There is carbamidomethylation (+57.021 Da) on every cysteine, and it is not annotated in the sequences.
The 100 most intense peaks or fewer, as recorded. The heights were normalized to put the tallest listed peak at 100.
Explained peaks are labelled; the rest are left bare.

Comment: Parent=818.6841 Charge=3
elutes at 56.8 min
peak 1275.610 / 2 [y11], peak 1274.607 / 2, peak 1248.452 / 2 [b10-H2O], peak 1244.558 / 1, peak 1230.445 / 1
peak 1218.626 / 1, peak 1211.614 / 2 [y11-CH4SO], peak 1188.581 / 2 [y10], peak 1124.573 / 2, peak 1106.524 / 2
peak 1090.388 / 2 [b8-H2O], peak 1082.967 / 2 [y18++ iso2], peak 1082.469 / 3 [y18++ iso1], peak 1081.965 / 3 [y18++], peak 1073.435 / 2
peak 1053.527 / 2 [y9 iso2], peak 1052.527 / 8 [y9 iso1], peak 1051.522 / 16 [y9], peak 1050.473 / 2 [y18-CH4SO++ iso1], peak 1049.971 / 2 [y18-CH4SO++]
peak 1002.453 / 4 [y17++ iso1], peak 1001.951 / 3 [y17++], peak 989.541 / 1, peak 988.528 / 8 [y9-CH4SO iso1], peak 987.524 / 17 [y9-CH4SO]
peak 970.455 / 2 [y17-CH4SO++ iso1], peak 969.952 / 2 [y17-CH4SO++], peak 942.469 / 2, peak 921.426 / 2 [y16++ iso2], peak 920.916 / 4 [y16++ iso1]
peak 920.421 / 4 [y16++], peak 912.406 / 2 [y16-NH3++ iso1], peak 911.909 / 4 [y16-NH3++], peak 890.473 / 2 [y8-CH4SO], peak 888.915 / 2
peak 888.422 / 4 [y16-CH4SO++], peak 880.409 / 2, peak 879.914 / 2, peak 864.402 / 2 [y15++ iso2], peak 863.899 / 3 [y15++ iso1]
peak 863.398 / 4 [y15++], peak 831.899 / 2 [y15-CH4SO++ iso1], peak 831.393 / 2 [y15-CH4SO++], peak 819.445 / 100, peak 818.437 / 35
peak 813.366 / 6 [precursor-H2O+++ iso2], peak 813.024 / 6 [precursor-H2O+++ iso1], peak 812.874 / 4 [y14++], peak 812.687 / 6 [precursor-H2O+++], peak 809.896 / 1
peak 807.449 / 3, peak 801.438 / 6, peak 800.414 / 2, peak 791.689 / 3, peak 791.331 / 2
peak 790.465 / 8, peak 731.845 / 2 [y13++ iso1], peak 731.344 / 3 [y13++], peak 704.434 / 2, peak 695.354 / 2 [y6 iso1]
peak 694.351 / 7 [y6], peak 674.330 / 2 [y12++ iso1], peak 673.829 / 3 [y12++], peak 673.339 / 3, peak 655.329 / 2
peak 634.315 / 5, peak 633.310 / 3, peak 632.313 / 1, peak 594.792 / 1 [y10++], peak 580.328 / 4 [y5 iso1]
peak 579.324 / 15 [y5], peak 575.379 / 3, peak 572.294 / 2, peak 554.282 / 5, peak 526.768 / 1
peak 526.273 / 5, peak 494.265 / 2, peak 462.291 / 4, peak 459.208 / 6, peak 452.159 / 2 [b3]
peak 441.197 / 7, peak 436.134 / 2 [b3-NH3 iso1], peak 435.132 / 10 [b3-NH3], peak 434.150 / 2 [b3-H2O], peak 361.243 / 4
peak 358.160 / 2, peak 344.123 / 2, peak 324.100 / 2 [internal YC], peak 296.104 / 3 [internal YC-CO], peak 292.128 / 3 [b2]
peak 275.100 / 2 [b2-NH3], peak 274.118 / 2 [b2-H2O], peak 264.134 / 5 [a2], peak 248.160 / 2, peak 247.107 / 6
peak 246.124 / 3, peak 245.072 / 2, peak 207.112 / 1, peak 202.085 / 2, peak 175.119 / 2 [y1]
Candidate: QYCYNTYDASHPM[Oxidation]LN[Deamidated]GLYAR
Assignment confidence: 98%
Calculated mass: 2453.0416 Da; Cleavages seen: 13 of 19; Protein's organism: Segatella baroniae; Precursor neutral mass: 2453.030 Da; Order not shown by the fragments: Q1-Y2, P12-L14, G16-A19

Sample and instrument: The sample was obtained from Segatella baroniae B14. Sample conditions: strain: B14; material: cells; medium: M2-B. The sample was digested using trypsin. Fragmentation: HCD; instrument: Q Exactive HF.